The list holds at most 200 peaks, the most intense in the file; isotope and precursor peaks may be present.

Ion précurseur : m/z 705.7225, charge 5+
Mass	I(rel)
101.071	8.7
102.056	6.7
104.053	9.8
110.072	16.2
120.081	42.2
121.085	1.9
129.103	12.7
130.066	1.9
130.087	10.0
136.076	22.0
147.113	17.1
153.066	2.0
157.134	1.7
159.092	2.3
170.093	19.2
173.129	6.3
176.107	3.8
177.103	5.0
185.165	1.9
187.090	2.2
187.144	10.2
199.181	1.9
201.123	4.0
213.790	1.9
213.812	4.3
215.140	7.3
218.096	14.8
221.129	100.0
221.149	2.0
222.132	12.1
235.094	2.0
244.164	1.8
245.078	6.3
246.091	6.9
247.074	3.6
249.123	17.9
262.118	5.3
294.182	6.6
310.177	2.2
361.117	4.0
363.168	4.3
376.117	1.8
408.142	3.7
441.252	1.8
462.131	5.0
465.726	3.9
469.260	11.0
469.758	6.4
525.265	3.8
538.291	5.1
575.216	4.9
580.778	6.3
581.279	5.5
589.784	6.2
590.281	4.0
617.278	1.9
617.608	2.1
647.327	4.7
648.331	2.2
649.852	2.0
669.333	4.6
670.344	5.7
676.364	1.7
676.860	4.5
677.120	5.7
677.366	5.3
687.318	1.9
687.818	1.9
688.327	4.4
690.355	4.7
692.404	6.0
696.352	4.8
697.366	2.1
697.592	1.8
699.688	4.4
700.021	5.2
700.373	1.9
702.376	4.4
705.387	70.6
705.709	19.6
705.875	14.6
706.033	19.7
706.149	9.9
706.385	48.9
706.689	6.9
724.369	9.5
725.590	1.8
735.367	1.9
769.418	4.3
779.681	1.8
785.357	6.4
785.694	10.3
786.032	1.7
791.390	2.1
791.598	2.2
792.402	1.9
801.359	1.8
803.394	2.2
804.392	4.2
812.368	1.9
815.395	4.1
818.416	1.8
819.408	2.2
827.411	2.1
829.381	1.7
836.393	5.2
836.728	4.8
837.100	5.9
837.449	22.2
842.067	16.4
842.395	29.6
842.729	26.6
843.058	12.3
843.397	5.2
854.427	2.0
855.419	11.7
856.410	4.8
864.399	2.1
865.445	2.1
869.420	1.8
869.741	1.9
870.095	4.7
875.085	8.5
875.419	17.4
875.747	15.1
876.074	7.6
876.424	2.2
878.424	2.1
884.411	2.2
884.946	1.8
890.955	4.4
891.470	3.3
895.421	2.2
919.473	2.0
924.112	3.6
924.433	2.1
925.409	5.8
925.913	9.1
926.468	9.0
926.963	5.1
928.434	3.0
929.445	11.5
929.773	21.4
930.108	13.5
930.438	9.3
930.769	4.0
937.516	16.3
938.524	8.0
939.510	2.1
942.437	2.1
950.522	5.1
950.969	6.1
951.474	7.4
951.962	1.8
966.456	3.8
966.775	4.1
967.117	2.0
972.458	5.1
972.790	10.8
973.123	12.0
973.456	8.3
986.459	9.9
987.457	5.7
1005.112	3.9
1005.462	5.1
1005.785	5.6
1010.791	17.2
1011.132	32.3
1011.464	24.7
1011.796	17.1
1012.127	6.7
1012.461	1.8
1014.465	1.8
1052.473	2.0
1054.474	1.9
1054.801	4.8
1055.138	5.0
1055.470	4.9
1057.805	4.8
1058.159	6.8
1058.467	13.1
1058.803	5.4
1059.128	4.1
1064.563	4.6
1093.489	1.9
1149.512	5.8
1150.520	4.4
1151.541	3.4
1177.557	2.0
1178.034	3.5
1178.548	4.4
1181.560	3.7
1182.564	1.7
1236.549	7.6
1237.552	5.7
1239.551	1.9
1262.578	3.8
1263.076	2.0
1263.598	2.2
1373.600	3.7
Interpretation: TFNMDEYVGLPRNHPESYHSYMWNNFFK picked at isotope +1, probability 0.85
Mods: none
Monoisotopic mass: 3522.5550 Da
Measured neutral mass: 3523.576 Da (M+1 peak)
Fragment annotation:
* 147.113 = y1 +K
* 294.182 = y2 +F
* 441.252 = y3 +F
* 221.129 = y3²⁺
* 669.333 = y5 +NN
* 855.419 = y6 +W
* 986.459 = y7 +M
* 1149.512 = y8 +Y
* 1236.549 = y9 +S
* 1373.600 = y10 +H
* 687.318 = y10²⁺
* 812.368 = y12²⁺ +SY
* 925.409 = y14²⁺ +PE
* 617.278 = y14³⁺
* 1177.557 = y18²⁺
* 785.357 = y18³⁺
* 1262.578 = y20²⁺ +GL
* 842.067 = y20³⁺
* 875.085 = y21³⁺ +V
* 929.445 = y22³⁺ +Y
* 972.458 = y23³⁺ +E
* 1010.791 = y24³⁺ +D
* 1054.474 = y25³⁺ +M
* 249.123 = b2 +TF
* 363.168 = b3 +N
* 129.103 = y1-H2O
* 130.087 = y1-NH3
* 829.381 = b14-NH3²⁺
* 942.437 = b16-NH3²⁺
* 218.096 = internal NM-CO
* 245.078 = internal DE
* 246.091 = internal NM
* 247.074 = internal MD
* 262.118 = internal FN
* 361.117 = internal NMD
* 376.117 = internal MDE
* 408.142 = internal DEY
* 102.056 = Imm-E
* 104.053 = Imm-M
* 110.072 = Imm-H
* 120.081 = Imm-F
* 136.076 = Imm-Y
* 159.092 = Imm-W
* 121.085 = Imm-F+i
* 617.608 = y14³⁺+i
* 687.818 = y10²⁺+i
* 785.694 = y18³⁺+i
* 786.032 = y18³⁺+2i
* 842.395 = y20³⁺+i
* 842.729 = y20³⁺+2i
* 843.058 = y20³⁺+3i
* 875.419 = y21³⁺+i
* 875.747 = y21³⁺+2i
* 876.074 = y21³⁺+3i
* 925.913 = y14²⁺+i
* 929.773 = y22³⁺+i
* 930.108 = y22³⁺+2i
* 930.438 = y22³⁺+3i
* 972.790 = y23³⁺+i
* 973.123 = y23³⁺+2i
* 973.456 = y23³⁺+3i
* 987.457 = y7+i
* 1011.132 = y24³⁺+i
* 1011.464 = y24³⁺+2i
* 1011.796 = y24³⁺+3i
* 1054.801 = y25³⁺+i
* 1055.138 = y25³⁺+2i
* 1055.470 = y25³⁺+3i
* 1150.520 = y8+i
* 1237.552 = y9+i
* 1263.076 = y20²⁺+i

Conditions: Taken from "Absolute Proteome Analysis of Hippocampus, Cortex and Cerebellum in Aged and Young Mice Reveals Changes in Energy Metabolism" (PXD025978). Organism of origin: Mus musculus. Experimental condition: strain: C57BL/10J; extract: SDS lysate, MED FASP LysC and trypsin digest. Peptides were produced with trypsin as the protease. Acquisition details: instrument Q Exactive HF, fragmentation HCD.